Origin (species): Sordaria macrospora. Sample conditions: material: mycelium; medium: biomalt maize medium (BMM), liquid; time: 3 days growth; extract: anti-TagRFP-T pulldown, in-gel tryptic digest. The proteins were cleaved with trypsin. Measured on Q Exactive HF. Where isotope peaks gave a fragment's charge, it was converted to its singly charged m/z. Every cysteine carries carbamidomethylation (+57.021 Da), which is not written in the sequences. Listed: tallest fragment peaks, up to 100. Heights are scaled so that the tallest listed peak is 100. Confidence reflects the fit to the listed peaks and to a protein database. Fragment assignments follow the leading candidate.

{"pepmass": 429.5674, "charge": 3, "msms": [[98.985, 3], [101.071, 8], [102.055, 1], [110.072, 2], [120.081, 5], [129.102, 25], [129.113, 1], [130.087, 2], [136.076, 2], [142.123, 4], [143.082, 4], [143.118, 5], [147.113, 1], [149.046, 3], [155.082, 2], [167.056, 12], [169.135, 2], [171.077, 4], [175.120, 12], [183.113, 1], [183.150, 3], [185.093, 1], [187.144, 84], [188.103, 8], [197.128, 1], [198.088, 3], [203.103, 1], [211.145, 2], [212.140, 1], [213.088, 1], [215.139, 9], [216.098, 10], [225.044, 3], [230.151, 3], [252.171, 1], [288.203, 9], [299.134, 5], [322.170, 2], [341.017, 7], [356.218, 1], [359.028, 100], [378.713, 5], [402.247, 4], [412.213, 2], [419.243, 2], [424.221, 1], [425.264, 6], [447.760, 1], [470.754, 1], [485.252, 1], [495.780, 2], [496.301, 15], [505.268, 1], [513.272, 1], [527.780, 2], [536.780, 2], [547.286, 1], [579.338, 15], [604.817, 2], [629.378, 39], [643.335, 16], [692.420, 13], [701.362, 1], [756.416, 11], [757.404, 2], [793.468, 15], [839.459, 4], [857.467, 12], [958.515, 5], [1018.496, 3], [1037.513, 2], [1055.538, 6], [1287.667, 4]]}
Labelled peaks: y1 175.120 | y2 288.203 | y3 425.264 | y4 496.301 | y5 643.335 | y5^2 322.170 | y6 756.416 | y6^2 378.713 | y7 857.467 | y8 958.515 | y9^2 536.780 | b2 215.139 | y5-CH4SO 579.338 | y6-CH4SO 692.420 | y7-CH4SO 793.468 | y7-H2O 839.459 | y8-H2O^2 470.754 | y9-NH3 1055.538 | y9-H2O^2 527.780 | b2-H2O 197.128 | b4-H2O 412.213 | b5-H2O 513.272 | a2 187.144 | immonium H 110.072 | immonium R 129.113
Hits:
* TLNTTLM[Oxidation]AHIR (confidence 0.99)
Precursor error: -0.7 ppm; Explained intensity: 46%; Backbone bonds with an ion: 9 of 10; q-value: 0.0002; From protein: dynamin GTPase (SMACR_08468, A0A8S8ZH50); Order not shown by the fragments: T1-L2